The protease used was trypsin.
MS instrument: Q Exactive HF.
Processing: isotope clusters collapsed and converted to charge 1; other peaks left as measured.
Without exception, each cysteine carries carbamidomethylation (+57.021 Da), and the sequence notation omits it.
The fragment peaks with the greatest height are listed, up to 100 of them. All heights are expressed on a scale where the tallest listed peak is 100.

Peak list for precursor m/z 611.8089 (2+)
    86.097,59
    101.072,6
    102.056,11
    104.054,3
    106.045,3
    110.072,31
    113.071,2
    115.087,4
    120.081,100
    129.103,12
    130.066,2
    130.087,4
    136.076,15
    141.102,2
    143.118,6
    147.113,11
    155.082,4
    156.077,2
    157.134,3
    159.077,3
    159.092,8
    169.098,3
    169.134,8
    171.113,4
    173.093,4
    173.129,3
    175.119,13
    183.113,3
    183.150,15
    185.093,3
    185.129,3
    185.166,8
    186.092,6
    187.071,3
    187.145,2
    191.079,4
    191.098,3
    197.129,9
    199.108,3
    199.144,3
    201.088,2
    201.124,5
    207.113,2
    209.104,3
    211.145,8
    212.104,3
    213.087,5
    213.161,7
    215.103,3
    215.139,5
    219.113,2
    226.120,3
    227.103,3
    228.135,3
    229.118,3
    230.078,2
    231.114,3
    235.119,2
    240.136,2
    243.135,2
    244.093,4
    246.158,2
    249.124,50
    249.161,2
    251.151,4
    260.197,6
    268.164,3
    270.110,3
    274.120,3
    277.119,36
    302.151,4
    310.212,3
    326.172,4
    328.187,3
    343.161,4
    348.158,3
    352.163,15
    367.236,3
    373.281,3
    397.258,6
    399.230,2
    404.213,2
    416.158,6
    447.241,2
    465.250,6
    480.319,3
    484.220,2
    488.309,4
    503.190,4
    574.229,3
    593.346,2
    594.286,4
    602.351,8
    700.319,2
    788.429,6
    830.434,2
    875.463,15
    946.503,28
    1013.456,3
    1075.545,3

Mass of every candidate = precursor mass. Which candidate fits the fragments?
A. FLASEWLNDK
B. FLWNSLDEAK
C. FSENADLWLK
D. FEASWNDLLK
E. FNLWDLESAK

Result: D, FEASWNDLLK.

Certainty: 0.99
Peak labels:
m/z 147.113: y1
m/z 260.197: y2
m/z 373.281: y3
m/z 488.309: y4
m/z 602.351: y5
m/z 788.429: y6
m/z 875.463: y7
m/z 946.503: y8
m/z 1075.545: y9
m/z 277.119: b2
m/z 348.158: b3
m/z 129.103: y1-H2O
m/z 130.087: y1-NH3
m/z 249.124: a2
m/z 159.077: int. AS
m/z 173.093: int. EA-CO
m/z 201.088: int. EA
m/z 201.124: int. DL-CO
m/z 229.118: int. DL
m/z 230.078: int. ND
m/z 274.120: int. SW
m/z 343.161: int. NDL
m/z 416.158: int. WND
m/z 503.190: int. SWND
m/z 86.097: L/I immonium
m/z 102.056: E immonium
m/z 120.081: F immonium
m/z 159.092: W immonium